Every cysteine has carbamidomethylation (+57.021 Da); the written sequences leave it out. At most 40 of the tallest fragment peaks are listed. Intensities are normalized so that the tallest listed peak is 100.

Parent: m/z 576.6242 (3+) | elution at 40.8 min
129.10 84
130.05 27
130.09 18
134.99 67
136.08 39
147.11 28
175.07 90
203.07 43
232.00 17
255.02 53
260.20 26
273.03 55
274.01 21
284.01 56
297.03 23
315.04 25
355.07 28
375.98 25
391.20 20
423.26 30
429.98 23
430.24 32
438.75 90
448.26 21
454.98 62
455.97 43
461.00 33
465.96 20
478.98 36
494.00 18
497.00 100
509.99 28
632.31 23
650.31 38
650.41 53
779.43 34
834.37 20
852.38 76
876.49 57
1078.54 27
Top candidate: DSGYKVSDPENLYLK
P(correct): 99%
Alternatives: -
Chemical formula: C77H118N18O27; Calculated monoisotopic mass: 1726.8414 Da; Mass error: +5.4 ppm; Matched intensity: 49%; Protein match: Nuclear factor interleukin-3-regulated protein (NFIL3, Q16649); Taxon: Homo sapiens
Fragment annotation:
129.10 → y1-H2O
130.09 → y1-NH3
136.08 → Y immonium
147.11 → y1
175.07 → a2
203.07 → b2
260.20 → y2
391.20 → internal NLY
423.26 → y3
430.24 → y7-NH3^2+
438.75 → y7^2+
448.26 → internal GYKV
632.31 → b6-H2O
650.31 → b6
779.43 → y6
834.37 → b8-H2O
852.38 → b8
876.49 → y7
1078.54 → y9

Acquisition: The sample was taken from Homo sapiens. The enzyme used for digestion was trypsin. Fragmented by HCD.